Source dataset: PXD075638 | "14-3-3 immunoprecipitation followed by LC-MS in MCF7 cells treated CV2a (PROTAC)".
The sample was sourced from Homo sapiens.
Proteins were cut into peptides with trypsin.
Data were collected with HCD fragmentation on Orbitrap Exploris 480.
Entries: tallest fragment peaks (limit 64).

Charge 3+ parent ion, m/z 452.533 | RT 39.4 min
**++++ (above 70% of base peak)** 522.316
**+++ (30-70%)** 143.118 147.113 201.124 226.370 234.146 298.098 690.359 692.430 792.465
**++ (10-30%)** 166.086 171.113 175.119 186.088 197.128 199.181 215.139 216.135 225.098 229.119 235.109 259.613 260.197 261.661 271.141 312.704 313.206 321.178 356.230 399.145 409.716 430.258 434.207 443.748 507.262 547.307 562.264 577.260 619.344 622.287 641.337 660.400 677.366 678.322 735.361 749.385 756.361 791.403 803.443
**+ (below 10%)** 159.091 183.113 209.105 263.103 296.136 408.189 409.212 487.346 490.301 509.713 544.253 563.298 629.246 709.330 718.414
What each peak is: y1+ +F = 166.086; y5+ = 562.264; y6+ +F = 709.330; b2+ +C(+57.02)H = 298.098; b3+ +T = 399.145; b8++ = 509.713; y5-H2O+ = 544.253; b5-H2O+ = 629.246
Top hit: C(+57.02)HTFTFSHATF
Confidence: fairly high
Also possible: none found
Bond coverage: 6 of 10 | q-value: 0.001 | Protein match: Zinc finger protein RFP (TRIM27, P14373) | Position in protein: 456-466 | Taxon: Homo sapiens | Measured neutral mass: 1354.577 Da | Order taken from the database: C1-H2, F4-T5, S7-H8, A9-T10